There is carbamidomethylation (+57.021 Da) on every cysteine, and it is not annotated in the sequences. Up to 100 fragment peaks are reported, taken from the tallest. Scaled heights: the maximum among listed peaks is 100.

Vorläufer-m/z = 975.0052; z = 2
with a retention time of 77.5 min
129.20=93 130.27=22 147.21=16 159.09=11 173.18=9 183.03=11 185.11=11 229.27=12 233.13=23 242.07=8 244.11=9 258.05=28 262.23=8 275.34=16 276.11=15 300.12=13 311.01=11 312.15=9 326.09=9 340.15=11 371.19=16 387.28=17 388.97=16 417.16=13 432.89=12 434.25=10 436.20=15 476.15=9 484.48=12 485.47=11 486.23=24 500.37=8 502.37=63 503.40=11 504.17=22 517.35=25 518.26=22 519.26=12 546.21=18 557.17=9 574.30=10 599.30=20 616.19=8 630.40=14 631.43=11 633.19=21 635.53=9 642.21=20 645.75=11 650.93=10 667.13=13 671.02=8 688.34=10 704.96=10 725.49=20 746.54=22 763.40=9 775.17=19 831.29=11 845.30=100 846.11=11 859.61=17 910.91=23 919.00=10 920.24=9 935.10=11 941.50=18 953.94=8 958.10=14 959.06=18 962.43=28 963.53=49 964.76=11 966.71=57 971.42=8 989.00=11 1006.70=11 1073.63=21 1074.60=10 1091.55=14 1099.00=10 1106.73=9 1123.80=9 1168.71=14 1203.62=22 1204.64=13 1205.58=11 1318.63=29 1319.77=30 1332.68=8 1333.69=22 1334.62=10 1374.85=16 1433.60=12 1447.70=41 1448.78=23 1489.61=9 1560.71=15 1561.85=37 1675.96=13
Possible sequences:
1) LFKIEDLQGSWDEIQK (very strong, 99%)
Modified residues: none | Bonds covered: 11 of 15 | Observed mass: 1947.996 Da
Fragment ions: 129.20 y1-H2O | 147.21 y1 | 159.09 Imm-W | 233.13 a2 | 275.34 y2 | 371.19 b3-H2O or y3-NH3 | 502.37 b4 | 503.40 b4 iso1 | 517.35 y4 | 631.43 b5 | 746.54 b6 | 845.30 y14 2+ | 859.61 b7 | 962.43 y8 | 1203.62 y10 | 1204.64 y10 iso1 | 1318.63 y11 | 1319.77 y11 iso1 | 1447.70 y12 | 1448.78 y12 iso1 | 1560.71 y13 | 1561.85 b13

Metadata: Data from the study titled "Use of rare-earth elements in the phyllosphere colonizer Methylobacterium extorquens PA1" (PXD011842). Species of origin: Methylorubrum extorquens PA1. Sample conditions: strain: PA1; material: bacterial cells. The proteins underwent trypsin digestion. Setup: Orbitrap Fusion, HCD. The fragment scans are low resolution (about ±0.5 m/z).